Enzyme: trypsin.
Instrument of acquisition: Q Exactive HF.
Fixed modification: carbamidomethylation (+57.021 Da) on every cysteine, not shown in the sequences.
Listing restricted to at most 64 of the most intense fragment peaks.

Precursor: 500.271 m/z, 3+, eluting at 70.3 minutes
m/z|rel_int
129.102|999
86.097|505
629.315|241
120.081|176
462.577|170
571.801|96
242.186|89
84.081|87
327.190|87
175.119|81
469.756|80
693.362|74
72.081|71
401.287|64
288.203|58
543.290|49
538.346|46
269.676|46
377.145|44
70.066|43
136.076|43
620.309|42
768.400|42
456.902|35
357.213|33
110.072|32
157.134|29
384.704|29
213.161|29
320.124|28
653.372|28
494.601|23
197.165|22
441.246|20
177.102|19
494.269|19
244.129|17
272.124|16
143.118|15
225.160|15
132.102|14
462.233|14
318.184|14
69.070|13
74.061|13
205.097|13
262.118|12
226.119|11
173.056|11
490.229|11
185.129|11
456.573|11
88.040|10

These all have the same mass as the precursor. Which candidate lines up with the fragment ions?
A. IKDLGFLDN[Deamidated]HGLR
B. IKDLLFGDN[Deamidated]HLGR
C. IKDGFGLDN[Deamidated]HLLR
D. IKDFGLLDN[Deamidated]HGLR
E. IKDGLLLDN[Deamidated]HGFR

It's C: IKDGFGLDN[Deamidated]HLLR. Matched ions (b and y): 7 for A, 6 for B, 17 for C, 8 for D and 7 for E.

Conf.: secure
Annotation: 84.081 K-NH3 immonium, 86.097 L/I immonium, 88.040 D immonium, 110.072 H immonium, 120.081 F immonium, 173.056 internal-DG, 175.119 y1, 177.102 internal-GF-CO, 205.097 internal-GF, 225.160 b2-NH3, 242.186 b2, 244.129 internal-KD, 262.118 internal-GFG, 269.676 y4^2, 288.203 y2, 320.124 internal-DGF, 327.190 y5^2, 357.213 b3, 377.145 internal-DGFG, 384.704 y6^2, 401.287 y3, 441.246 y7^2, 462.577 y12^3, 469.756 y8^2, 494.269 prec-H2O^3, 494.601 prec-NH3^3, 538.346 y4, 543.290 y9^2, 571.801 y10^2, 620.309 y11-H2O^2, 629.315 y11^2, 653.372 y5, 693.362 y12^2, 768.400 y6